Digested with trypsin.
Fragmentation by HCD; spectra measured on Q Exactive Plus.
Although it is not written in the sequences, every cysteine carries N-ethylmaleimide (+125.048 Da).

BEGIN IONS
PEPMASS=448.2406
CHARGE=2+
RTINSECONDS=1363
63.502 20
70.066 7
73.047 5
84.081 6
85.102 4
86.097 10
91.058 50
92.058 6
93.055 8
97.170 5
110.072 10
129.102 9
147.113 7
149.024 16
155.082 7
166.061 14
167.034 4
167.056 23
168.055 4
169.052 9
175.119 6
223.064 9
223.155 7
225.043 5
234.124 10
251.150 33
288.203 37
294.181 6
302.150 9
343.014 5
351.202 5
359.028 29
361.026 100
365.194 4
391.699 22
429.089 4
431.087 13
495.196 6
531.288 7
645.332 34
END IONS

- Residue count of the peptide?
  Length: 8 residues.

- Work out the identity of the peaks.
  86.097: immonium L/I, 110.072: immonium H, 175.119: y1, 223.155: a2, 251.150: b2, 288.203: y2, 365.194: b3, 391.699: y7++, 531.288: y5, 645.332: y6

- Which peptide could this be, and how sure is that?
  * LHNAGDLR	0.99